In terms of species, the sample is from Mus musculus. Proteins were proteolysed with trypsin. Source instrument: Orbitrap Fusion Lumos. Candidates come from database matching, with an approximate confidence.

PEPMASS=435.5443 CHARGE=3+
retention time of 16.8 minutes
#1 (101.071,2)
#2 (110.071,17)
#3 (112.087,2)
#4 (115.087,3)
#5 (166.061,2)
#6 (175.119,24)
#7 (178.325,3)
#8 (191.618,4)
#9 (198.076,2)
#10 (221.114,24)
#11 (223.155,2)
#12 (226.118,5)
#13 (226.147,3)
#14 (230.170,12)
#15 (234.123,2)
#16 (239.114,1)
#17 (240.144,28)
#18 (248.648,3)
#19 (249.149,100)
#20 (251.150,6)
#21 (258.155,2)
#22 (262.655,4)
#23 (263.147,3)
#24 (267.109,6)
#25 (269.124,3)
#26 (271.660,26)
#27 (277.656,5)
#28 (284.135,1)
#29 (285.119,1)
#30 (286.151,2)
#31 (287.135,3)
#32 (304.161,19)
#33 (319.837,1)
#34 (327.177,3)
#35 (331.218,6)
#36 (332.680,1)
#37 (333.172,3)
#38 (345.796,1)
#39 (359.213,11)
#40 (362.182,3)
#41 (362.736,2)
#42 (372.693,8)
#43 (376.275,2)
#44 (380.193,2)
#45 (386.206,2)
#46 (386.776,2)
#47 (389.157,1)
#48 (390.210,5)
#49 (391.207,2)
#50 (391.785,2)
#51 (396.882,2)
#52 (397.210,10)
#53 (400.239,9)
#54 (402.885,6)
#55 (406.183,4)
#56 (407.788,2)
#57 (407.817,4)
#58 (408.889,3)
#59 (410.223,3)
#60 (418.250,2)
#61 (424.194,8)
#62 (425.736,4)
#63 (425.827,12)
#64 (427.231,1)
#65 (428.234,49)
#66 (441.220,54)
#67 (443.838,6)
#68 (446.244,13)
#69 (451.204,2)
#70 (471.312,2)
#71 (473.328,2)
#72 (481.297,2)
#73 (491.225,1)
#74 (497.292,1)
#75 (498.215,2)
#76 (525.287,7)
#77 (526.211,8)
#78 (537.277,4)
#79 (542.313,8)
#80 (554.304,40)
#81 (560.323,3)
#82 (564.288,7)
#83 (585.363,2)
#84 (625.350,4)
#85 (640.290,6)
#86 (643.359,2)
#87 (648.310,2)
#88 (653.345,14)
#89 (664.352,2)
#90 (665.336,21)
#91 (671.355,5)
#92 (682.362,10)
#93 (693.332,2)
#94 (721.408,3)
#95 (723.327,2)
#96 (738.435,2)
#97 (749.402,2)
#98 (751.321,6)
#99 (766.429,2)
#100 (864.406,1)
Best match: [TMT6plex]-ES[Phospho]PQLHER 0.99
Modified residues: a TMT 6/10/11-plex tag on the N-terminus and phosphorylation on S2
Molecular formula: C49[13C]4H87N15[15N]O20P
Mass error: -1.1 ppm
Share of listed intensity explained: 53%
Backbone bonds with an ion: 7 of 7
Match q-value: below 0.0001
Protein match: Junctophilin-2 (Jph2, Q9ET78)
Location: 461-468
Observed mass: 1303.611 Da
Order not shown by the fragments: none
Peaks accounted for:
175.119	y1
304.161	y2
441.220	y3
221.114	y3 2+
554.304	y4
277.656	y4 2+
682.362	y5
390.210	y6 2+
359.213	b1
526.211	b2
751.321	b4
864.406	b5
286.151	y2-H2O
287.135	y2-NH3
424.194	y3-NH3
537.277	y4-NH3
664.352	y5-H2O
665.336	y5-NH3
332.680	y5-H2O 2+
333.172	y5-NH3 2+
428.234	b2-H3PO4
525.287	b3-H3PO4
653.345	b4-H3PO4
766.429	b5-H3PO4
331.218	a1
498.215	a2
723.327	a4
402.885	p-H3PO4 3+
223.155	int. LH-CO
226.118	int. PQ
239.114	int. HE-CO
251.150	int. LH
267.109	int. HE
362.182	int. LHE-H2O
380.193	int. LHE
101.071	Q immonium
110.071	H immonium
112.087	R-NH3 immonium
230.170	tag ion